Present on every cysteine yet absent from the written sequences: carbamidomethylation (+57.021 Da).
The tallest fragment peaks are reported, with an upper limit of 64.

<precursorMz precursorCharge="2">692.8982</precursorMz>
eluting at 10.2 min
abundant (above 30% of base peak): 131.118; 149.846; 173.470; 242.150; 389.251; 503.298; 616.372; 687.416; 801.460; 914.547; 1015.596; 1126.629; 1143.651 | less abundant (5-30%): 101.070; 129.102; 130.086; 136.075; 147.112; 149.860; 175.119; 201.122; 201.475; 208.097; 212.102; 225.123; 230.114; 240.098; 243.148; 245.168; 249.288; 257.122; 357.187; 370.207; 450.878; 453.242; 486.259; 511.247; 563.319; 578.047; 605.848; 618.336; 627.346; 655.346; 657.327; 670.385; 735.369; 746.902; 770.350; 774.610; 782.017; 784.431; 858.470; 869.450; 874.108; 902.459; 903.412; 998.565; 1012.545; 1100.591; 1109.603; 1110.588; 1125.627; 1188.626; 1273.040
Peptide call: LQQTLNALNK[+114.0429]K
Probability: 99%
Modifications: a diglycine remnant of ubiquitin on K10
Elemental formula: C59H105N19O19
Backbone bonds with an ion: 9 of 10
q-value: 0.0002
Taxon: Mus musculus
Precursor neutral mass: 1383.782 Da
Interpreted peaks:
y8: 1015.60
y6: 801.46
b2: 242.15
y9: 1143.65
y9-17: 1126.63
y3: 503.30
y7: 914.55
y5: 687.42
y4: 616.37
y2: 389.25
y10-18(2+): 627.35
y1-18: 129.10
y9-18(2+): 563.32
y1: 147.11
b3: 370.21
b2-17: 225.12
y6-17: 784.43
immonium Q: 101.07
y9-18: 1125.63
y8-17: 998.57
int QT-18: 212.10
int NK[+114.0429]: 357.19
b4-18: 453.24
y5-17: 670.39
int QT: 230.11
int QQ: 257.12
y3-17: 486.26
y1-17: 130.09

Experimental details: Sample species: Mus musculus. Experimental condition: material: liver tissue; health: tumour-adjacent tissue. Cleaved with trypsin. Fragment spectra were generated by HCD and measured on Orbitrap Fusion.